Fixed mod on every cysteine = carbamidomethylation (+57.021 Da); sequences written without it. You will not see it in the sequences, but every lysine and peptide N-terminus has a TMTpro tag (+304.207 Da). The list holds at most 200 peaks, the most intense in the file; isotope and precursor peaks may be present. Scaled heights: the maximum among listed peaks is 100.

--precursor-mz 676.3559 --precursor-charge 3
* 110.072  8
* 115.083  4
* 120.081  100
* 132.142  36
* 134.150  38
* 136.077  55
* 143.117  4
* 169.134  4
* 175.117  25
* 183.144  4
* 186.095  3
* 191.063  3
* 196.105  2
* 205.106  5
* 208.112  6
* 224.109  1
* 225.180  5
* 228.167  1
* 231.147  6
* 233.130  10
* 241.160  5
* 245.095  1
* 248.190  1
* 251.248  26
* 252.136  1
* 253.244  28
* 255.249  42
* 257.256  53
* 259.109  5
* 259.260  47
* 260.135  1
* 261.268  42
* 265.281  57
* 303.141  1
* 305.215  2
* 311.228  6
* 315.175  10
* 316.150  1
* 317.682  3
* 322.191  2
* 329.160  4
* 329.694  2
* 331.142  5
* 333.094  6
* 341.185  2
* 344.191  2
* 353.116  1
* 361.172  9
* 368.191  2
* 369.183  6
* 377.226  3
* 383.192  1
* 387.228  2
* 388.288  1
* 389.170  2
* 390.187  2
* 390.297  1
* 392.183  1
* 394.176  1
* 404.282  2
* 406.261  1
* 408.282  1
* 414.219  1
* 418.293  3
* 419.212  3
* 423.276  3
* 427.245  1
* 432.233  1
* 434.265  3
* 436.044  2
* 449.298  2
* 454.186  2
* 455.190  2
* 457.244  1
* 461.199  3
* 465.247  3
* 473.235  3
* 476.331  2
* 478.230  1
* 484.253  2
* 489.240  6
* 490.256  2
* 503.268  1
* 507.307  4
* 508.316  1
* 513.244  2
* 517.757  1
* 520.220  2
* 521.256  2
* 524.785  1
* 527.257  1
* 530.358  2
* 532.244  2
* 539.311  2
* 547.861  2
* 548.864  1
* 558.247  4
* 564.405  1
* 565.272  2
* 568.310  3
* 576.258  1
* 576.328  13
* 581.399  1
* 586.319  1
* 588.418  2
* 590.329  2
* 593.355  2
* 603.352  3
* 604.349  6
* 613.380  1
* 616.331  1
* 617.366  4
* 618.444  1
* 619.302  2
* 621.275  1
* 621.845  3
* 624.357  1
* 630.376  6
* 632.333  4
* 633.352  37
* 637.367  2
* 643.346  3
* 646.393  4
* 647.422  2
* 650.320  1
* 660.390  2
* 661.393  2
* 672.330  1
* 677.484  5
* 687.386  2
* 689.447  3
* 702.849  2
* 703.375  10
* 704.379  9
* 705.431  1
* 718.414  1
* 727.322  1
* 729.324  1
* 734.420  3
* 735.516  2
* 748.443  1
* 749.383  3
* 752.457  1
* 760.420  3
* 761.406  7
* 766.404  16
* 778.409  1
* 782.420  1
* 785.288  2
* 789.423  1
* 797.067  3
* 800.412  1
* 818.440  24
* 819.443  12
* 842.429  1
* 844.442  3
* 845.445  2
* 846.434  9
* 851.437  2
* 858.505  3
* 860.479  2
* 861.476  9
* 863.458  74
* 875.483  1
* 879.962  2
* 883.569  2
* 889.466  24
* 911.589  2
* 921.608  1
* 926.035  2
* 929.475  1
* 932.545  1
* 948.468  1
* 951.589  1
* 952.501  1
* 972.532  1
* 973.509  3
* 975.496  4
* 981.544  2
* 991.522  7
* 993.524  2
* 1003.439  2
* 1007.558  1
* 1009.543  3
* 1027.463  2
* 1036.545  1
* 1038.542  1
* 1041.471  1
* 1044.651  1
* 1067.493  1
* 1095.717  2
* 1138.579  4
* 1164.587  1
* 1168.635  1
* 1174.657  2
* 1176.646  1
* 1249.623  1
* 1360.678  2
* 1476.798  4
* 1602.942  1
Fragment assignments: 175.117 (y1), 490.256 (y4), 603.352 (y5), 766.404 (y6), 863.458 (y7), 432.233 (y7²⁺), 991.522 (y8), 1138.579 (y9), 404.282 (b1), 576.328 (b3), 633.352 (b4), 761.406 (b6), 818.440 (b7), 889.466 (b8), 1036.545 (b9), 1164.587 (b10), 473.235 (y4-NH3), 586.319 (y5-NH3), 749.383 (y6-NH3), 846.434 (y7-NH3), 973.509 (y8-H2O), 1249.623 (y11-NH3), 800.412 (b7-H2O), 861.476 (a8), 316.150 (int LDS), 392.183 (int YLD), 120.081 (immonium F), 136.077 (immonium Y), 305.215 (intact tag), 132.142 (reporter ion), 134.150 (reporter ion), 819.443 (b7 isotope)
Assignment: VGDGAGGAFQPYLDSLR
Probability: 99%
Mods: only the fixed ones; Elemental formula: C84[13C]7H140N22[15N]2O28; Mass error: +0.7 ppm; Backbone bonds with an ion: 12 of 16; Order taken from the database: G2-D3, A5-G6, D14-L16

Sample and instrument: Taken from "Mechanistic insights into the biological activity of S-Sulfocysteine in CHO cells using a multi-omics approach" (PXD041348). The sample is from Cricetulus griseus. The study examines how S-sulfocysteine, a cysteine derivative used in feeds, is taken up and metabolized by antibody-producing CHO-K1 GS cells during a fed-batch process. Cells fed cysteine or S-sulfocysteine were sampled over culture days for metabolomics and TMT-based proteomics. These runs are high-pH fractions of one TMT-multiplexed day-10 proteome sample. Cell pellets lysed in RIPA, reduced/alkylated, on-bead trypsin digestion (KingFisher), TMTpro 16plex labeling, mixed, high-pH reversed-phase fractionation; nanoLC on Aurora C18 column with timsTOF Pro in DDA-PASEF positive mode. Sample details: run type: fraction series; strain: CHO-K1 GS; material: cells; extract: tryptic peptides, high pH reversed-phase fraction; fraction: fraction 3. Digested with trypsin. The data come from timsTOF Pro.